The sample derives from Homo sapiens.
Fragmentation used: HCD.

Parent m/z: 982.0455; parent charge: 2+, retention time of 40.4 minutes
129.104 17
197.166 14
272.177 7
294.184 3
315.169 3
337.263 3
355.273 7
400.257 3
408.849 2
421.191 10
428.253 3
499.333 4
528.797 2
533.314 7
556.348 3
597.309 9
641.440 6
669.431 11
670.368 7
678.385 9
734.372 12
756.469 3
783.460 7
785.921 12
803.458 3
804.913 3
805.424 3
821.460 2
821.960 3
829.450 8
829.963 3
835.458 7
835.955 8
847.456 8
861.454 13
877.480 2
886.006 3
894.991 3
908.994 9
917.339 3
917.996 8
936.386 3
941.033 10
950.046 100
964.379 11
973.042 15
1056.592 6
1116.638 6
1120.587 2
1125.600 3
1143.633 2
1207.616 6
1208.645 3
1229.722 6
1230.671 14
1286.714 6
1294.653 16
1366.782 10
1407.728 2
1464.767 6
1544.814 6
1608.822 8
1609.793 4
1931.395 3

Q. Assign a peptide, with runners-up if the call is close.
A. KILGSGISSSSVLHGM(ox)VFK
ID confidence: 99%

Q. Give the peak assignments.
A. 294.18 y2; 597.31 y5; 734.37 y6; 847.46 y7; 1120.59 y10; 1207.62 y11; 1294.65 y12; 1407.73 y13; 1464.77 y14; 1608.82 y16; 804.91 y16²⁺; 861.45 y17²⁺; 918.00 y18²⁺; 355.27 b3; 499.33 b5; 556.35 b6; 669.43 b7; 756.47 b8; 1116.64 b12; 1229.72 b13; 1366.78 b14; 785.92 b16²⁺; 835.46 b17²⁺; 908.99 b18²⁺; 129.10 y1-H2O; 533.31 y5-CH4SO; 783.46 y7-CH4SO; 1056.59 y10-CH4SO; 1143.63 y11-CH4SO; 1544.81 y16-CH4SO; 337.26 b3-H2O; 641.44 a7; 950.05 p-CH4SO²⁺; 973.04 p-H2O²⁺; 315.17 internal LGSG; 835.96 b17²⁺ isotope

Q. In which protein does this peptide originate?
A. T-complex protein 1 subunit theta (CCT8, P50990), residues 206 to 224.

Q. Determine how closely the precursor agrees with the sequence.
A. Theory gives m/z 982.0377; the error is then +7.9 ppm.